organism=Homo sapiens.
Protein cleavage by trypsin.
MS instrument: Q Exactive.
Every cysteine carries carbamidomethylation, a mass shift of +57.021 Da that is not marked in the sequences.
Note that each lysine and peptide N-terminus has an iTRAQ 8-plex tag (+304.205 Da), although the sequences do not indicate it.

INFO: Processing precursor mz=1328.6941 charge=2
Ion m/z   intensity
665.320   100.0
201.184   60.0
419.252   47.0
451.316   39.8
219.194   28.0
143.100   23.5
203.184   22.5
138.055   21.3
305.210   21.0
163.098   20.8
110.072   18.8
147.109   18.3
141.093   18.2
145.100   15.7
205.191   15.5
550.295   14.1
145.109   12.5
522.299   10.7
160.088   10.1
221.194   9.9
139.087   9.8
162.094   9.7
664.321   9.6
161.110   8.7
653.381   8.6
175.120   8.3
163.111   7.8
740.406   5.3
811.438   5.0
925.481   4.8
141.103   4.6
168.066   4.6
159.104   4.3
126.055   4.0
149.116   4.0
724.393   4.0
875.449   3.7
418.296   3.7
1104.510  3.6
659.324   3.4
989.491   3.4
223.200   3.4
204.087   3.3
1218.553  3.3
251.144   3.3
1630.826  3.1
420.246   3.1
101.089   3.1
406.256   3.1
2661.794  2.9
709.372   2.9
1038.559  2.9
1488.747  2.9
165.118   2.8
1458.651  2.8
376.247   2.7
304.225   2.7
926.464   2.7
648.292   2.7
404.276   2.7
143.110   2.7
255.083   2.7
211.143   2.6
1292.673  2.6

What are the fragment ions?
tag ion = 305.21 | b1 = 419.25 | y1 = 451.32 | a2 = 522.30 | b2 = 550.30 | b3-NH3 = 648.29 | y3 = 653.38 | b3 = 665.32 | y4 = 740.41 | y5 = 811.44 | b5 = 875.45 | y6 = 925.48 | b6 = 989.49 | y7 = 1038.56 | b7 = 1104.51 | b8 = 1218.55

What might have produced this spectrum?
NMDPLNDNVTSLLNASSDK, almost certain

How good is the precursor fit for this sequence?
The m/z should be 1328.6890 in theory, so the error is +3.8 ppm.

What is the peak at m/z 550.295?
m/z 550.295 is assigned as b2, that is, the first 2 residues (NM), charge 1+.

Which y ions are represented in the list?
y1, y3, y4, y5, y6 and y7.